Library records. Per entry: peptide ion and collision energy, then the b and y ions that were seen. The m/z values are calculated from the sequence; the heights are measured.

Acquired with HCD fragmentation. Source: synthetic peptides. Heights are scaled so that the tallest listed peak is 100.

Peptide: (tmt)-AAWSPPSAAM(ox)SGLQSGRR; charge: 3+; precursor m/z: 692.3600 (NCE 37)
- 175.12:29 <y1>
- 194.62:3 <y3++>
- 238.14:2 <y4++>
- 301.21:19 <b1>
- 302.17:2 <y5++>
- 331.22:2 <y2>
- 358.71:2 <y6++>
- 372.24:27 <b2>
- 387.22:12 <y7++>
- 388.24:2 <y3>
- 430.74:10 <y8++>
- 475.27:3 <y4>
- 539.77:1 <y10++>
- 558.32:32 <b3>
- 603.33:4 <y5>
- 645.36:100 <b4>
- 667.34:3 <y13++>
- 715.86:7 <y14++>
- 759.38:2 <y15++>
- 773.44:5 <y7>
- 852.42:3 <y16++>
- 860.47:6 <y8>
- 887.94:3 <y17++>
- 926.49:19 <b7>
- 950.98:4 <b17++>
- 997.53:15 <b8>
- 1068.57:10 <b9>

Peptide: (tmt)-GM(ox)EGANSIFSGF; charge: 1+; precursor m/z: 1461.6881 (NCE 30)
- 287.19:34 <b1>
- 310.14:5 <y3>
- 434.23:23 <b2>
- 457.21:7 <y4>
- 563.27:48 <b3>
- 620.29:30 <b4>
- 691.33:41 <b5>
- 805.37:61 <b6>
- 892.40:100 <b7>
- 899.43:2 <y9>
- 1005.49:75 <b8>
- 1152.56:45 <b9>
- 1239.59:23 <b10>
- 1296.61:9 <b11>

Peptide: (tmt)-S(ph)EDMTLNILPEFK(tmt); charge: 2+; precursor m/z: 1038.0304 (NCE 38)
- 376.28:26 <y1>
- 397.17:6 <b1>
- 523.34:25 <y2>
- 526.21:2 <b2>
- 641.24:12 <b3>
- 652.39:4 <y3>
- 749.44:100 <y4>
- 772.28:5 <b4>
- 862.52:30 <y5>
- 975.61:4 <y6>
- 1089.65:5 <y7>
- 1100.45:3 <b7>
- 1202.73:2 <y8>
- 1213.54:2 <b8>
- 1434.82:2 <y10>

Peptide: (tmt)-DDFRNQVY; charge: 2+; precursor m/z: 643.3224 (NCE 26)
- 182.08:9 <y1>
- 281.15:3 <y2>
- 345.20:14 <b1>
- 382.20:8 <b4++>
- 439.22:16 <b5++>
- 460.22:100 <b2>
- 503.25:15 <b6++>
- 552.79:56 <b7++>
- 607.29:9 <b3>
- 763.39:4 <b4>
- 826.42:89 <y6>
- 941.45:18 <y7>

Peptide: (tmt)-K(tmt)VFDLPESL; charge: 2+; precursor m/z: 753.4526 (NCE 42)
- 132.10:4 <y1>
- 219.13:4 <y2>
- 445.23:4 <y4>
- 474.80:100 <b4++>
- 531.34:9 <b5++>
- 579.87:3 <b6++>
- 587.43:9 <b1>
- 644.39:3 <b7++>
- 686.50:3 <b2>
- 833.56:2 <b3>
- 948.59:19 <b4>
- 1061.68:2 <b5>

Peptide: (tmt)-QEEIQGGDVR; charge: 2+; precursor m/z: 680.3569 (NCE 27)
- 175.12:5 <y1>
- 274.19:100 <y2>
- 358.23:4 <b1>
- 487.27:4 <b2>
- 503.26:1 <y5>
- 616.31:6 <b3>
- 631.32:2 <y6>
- 729.40:5 <b4>
- 744.40:4 <y7>
- 857.46:5 <b5>
- 873.44:4 <y8>
- 914.48:1 <b6>
- 971.50:1 <b7>
- 1002.49:4 <y9>
- 1086.53:81 <b8>
- 1185.59:4 <b9>

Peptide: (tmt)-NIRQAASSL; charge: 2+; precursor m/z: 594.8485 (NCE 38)
- 132.10:33 <y1>
- 219.13:100 <y2>
- 306.17:11 <y3>
- 344.21:44 <b1>
- 371.23:22 <b4++>
- 406.75:44 <b5++>
- 442.27:56 <b6++>
- 457.30:44 <b2>
- 485.79:78 <b7++>
- 529.30:89 <b8++>
- 613.40:22 <b3>
- 732.40:22 <y7>
- 845.48:22 <y8>
- 883.53:22 <b6>

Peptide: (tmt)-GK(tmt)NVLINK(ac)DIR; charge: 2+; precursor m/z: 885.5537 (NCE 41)
- 175.12:49 <y1>
- 287.19:4 <b1>
- 288.20:100 <y2>
- 403.23:3 <y3>
- 485.83:12 <b5++>
- 542.37:3 <b6++>
- 599.39:3 <b7++>
- 644.45:6 <b2>
- 687.38:3 <y5>
- 741.96:3 <b9++>
- 758.49:20 <b3>
- 800.46:3 <y6>
- 857.56:10 <b4>
- 913.55:3 <y7>
- 970.64:10 <b5>
- 1012.61:2 <y8>
- 1197.77:2 <b7>

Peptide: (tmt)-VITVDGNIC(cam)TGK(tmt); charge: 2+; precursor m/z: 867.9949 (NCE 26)
- 329.24:62 <b1>
- 376.28:25 <y1>
- 433.30:12 <y2>
- 442.32:50 <b2>
- 543.37:25 <b3>
- 642.44:25 <b4>
- 694.38:25 <y4>
- 757.47:100 <b5>
- 928.53:12 <b7>
- 978.52:100 <y7>
- 1093.55:50 <y8>
- 1192.62:25 <y9>
- 1293.67:38 <y10>
- 1406.75:50 <y11>

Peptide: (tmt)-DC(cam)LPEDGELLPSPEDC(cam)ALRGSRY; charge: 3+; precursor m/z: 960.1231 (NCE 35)
- 345.20:11 <b1>
- 411.73:1 <y7++>
- 482.24:5 <y4>
- 491.75:27 <y8++>
- 505.23:16 <b2>
- 549.26:5 <y9++>
- 618.31:32 <b3>
- 662.31:4 <y11++>
- 754.35:14 <y13++>
- 810.89:3 <y14++>
- 844.41:6 <b5>
- 867.44:6 <y15++>
- 959.43:16 <b6>
- 960.47:100 <y17++>
- 982.49:5 <y8>
- 1016.46:6 <b7>
- 1017.98:3 <y18++>
- 1082.50:1 <y19++>
- 1131.03:7 <y20++>
- 1145.50:21 <b8>
- 1187.57:2 <y21++>
- 1258.58:8 <b9>
- 1267.59:3 <y22++>
- 1323.61:1 <y11>
- 1371.67:4 <b10>
- 1507.70:3 <y13>

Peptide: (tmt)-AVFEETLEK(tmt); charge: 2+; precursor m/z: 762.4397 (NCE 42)
- 301.21:100 <b1>
- 376.28:49 <y1>
- 400.28:58 <b2>
- 505.32:23 <y2>
- 547.34:25 <b3>
- 618.40:15 <y3>
- 676.39:30 <b4>
- 719.45:18 <y4>
- 805.43:28 <b5>
- 848.49:9 <y5>
- 906.48:18 <b6>
- 977.54:5 <y6>
- 1019.56:6 <b7>
- 1124.60:8 <y7>
- 1148.60:6 <b8>
- 1223.67:5 <y8>

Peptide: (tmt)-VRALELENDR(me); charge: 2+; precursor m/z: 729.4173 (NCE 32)
- 189.13:100 <y1>
- 304.16:2 <y2>
- 329.24:4 <b1>
- 399.76:3 <b5++>
- 418.20:16 <y3>
- 456.30:2 <b6++>
- 485.34:8 <b2>
- 520.82:3 <b7++>
- 556.38:2 <b3>
- 565.30:3 <y9++>
- 577.84:3 <b8++>
- 635.35:26 <b9++>
- 660.33:16 <y5>
- 669.46:2 <b4>
- 789.37:2 <y6>
- 798.50:12 <b5>
- 902.46:2 <y7>
- 911.59:2 <b6>
- 973.49:9 <y8>
- 1040.63:10 <b7>
- 1154.67:2 <b8>
- 1269.70:55 <b9>

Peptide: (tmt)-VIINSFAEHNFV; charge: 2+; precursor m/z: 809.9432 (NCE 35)
- 442.32:49 <b2>
- 516.26:17 <y4>
- 555.41:36 <b3>
- 620.85:54 <b9++>
- 669.45:30 <b4>
- 677.87:56 <b10++>
- 756.48:64 <b5>
- 903.55:46 <b6>
- 974.59:63 <b7>
- 1103.63:100 <b8>

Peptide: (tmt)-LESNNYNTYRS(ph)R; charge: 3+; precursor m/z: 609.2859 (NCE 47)
- 175.12:37 <y1>
- 343.25:84 <b1>
- 472.30:100 <b2>
- 559.33:58 <b3>
- 673.37:63 <b4>
- 787.41:35 <b5>